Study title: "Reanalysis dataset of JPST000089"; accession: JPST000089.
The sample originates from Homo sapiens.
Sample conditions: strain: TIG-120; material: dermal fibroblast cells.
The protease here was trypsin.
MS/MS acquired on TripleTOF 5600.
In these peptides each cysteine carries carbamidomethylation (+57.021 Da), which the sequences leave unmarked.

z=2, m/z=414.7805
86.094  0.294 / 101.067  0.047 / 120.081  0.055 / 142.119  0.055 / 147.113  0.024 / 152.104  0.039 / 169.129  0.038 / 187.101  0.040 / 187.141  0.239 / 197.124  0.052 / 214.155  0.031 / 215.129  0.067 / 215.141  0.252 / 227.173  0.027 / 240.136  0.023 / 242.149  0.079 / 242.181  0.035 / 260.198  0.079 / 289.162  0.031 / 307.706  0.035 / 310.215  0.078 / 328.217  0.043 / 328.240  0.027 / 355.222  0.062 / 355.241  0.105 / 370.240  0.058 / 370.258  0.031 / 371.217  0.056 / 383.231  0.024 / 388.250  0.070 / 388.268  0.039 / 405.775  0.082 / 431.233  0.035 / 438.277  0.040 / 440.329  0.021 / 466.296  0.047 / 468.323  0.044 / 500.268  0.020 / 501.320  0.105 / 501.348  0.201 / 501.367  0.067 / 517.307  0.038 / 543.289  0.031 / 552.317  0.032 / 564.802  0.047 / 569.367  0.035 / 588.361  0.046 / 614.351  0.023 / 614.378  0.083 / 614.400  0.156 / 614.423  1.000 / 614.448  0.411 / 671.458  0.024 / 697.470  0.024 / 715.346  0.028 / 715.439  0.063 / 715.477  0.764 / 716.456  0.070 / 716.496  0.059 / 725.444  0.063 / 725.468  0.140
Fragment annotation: 147.11 (y1) | 260.20 (y2) | 388.25 (y3) | 501.35 (y4) | 614.42 (y5) | 715.48 (y6) | 215.14 (b2) | 328.22 (b3) | 569.37 (b5) | 697.47 (y6-H2O) | 310.22 (b3-H2O) | 187.14 (a2) | 405.78 (precursor-H2O²⁺) | 214.16 (int LQ-CO) | 242.15 (int LQ) | 86.09 (immonium L/I)
Best candidate: LTLLQLK (prob. 99%)
PTMs: none
Molecular formula: C39H73N9O10
Monoisotopic mass: 827.5480 Da
Precursor error: -1.9 ppm
Bonds covered: 6 of 6
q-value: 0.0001
Organism: Homo sapiens
Neutral mass: 827.546 Da